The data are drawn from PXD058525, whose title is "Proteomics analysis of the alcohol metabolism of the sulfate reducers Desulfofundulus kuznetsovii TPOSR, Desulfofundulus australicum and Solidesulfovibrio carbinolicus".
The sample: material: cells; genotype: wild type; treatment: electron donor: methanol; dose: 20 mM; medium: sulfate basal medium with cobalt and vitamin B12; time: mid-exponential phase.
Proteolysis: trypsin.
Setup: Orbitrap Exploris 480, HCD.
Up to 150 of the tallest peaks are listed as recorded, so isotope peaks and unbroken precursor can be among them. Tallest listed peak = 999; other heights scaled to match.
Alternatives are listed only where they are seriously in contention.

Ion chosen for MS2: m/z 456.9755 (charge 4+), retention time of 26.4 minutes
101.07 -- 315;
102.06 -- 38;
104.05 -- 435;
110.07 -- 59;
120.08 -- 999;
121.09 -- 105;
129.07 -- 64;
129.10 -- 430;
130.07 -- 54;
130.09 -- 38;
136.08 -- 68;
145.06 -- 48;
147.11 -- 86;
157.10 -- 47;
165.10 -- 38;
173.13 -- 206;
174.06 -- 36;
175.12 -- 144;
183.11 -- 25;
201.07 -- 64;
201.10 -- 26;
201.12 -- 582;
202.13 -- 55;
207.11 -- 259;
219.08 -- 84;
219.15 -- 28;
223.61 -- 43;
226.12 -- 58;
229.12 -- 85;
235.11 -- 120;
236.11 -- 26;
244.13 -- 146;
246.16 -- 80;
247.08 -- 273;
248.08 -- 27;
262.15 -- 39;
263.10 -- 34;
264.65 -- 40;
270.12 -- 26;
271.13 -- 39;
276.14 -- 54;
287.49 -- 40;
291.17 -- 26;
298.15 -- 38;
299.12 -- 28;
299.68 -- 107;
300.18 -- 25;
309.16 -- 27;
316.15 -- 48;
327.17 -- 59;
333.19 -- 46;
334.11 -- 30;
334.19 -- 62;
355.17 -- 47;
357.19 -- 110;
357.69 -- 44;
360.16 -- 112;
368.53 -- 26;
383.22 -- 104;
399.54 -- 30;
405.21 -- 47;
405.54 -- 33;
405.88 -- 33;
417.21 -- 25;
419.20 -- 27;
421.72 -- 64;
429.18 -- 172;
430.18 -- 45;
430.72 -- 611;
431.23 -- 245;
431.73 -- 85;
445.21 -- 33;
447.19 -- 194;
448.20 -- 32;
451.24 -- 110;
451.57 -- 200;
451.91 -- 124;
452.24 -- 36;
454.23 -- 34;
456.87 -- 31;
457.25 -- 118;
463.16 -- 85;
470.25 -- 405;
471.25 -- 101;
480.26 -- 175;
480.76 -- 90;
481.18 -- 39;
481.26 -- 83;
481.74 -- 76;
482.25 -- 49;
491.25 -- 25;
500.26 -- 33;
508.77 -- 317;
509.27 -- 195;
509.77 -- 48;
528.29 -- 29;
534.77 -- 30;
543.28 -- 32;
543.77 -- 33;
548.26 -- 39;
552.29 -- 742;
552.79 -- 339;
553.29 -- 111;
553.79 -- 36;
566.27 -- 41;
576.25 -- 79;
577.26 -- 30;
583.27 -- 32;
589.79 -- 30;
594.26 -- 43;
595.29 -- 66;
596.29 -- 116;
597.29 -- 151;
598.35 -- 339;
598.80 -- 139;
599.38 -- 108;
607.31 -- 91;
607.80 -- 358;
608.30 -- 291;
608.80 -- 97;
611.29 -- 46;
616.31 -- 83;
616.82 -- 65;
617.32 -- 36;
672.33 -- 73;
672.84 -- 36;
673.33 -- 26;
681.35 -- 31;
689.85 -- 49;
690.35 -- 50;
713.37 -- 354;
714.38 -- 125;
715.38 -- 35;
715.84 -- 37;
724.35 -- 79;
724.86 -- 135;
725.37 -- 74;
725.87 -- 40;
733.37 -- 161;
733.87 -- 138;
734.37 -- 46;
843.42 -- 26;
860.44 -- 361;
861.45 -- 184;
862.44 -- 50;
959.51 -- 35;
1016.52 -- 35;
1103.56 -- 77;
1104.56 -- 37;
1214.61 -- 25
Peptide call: MDISFQSGVFDKSHAR (99%)
Calculated monoisotopic mass: 1823.8625 Da | Error: +5.7 ppm | Explained intensity: 79% | Backbone bonds with an ion: 14 of 15 | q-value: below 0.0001 | Observed mass: 1823.873 Da
Fragment annotation: 101.07 -> imm Q, 104.05 -> imm M, 110.07 -> imm H, 120.08 -> imm F, 121.09 -> imm F 13C, 129.10 -> GV-CO internal, 145.06 -> SG internal, 157.10 -> GV internal, 173.13 -> IS-CO internal, 175.12 -> y1, 183.11 -> IS-H2O internal, 201.12 -> IS internal, 202.13 -> IS internal 13C, 207.11 -> SF-CO internal, 219.08 -> a2, 229.12 -> DI internal, 235.11 -> SF internal, 236.11 -> SF internal 13C, 244.13 -> DK internal, 246.16 -> y2, 247.08 -> b2, 248.08 -> b2 13C, 263.10 -> FD internal, 276.14 -> FQ internal, 287.49 -> y7+++, 291.17 -> y5-NH3++, 299.68 -> y5++, 300.18 -> y5++ 13C, 316.15 -> DIS internal, 357.19 -> y6++, 357.69 -> y6++ 13C, 360.16 -> b3, 368.53 -> y10+++, 383.22 -> y3, 421.72 -> y7-H2O++, 429.18 -> b4-H2O, 430.72 -> y7++, 431.23 -> y7++ 13C, 431.73 -> y7++ 13C2, 447.19 -> b4, 448.20 -> b4 13C, 452.24 -> y4-H2O, 470.25 -> y4, 471.25 -> y4 13C, 480.26 -> y8++, 480.76 -> y8++ 13C, 481.26 -> y8++ 13C2, 500.26 -> y9-NH3++, 508.77 -> y9++, 509.27 -> y9++ 13C, 509.77 -> y9++ 13C2, 543.28 -> y10-H2O++, 543.77 -> y10-NH3++, 552.29 -> y10++, 552.79 -> y10++ 13C, 553.29 -> y10++ 13C2, 553.79 -> y10++ 13C3, 566.27 -> a5, 576.25 -> b5-H2O, 577.26 -> b5-H2O 13C, 594.26 -> b5, 598.35 -> y5, 607.31 -> y11-H2O++, 607.80 -> y11-NH3++, 608.30 -> y11-NH3++ 13C, 608.80 -> y11-NH3++ 13C2, 616.31 -> y11++, 616.82 -> y11++ 13C, 617.32 -> y11++ 13C2, 689.85 -> y12++, 690.35 -> y12++ 13C, 713.37 -> y6, 714.38 -> y6 13C, 715.38 -> y6 13C2, 724.35 -> y13-H2O++, 724.86 -> y13-NH3++, 733.37 -> y13++, 733.87 -> y13++ 13C, 734.37 -> y13++ 13C2, 843.42 -> y7-NH3, 860.44 -> y7, 861.45 -> y7 13C, 959.51 -> y8, 1016.52 -> y9, 1103.56 -> y10, 1104.56 -> y10 13C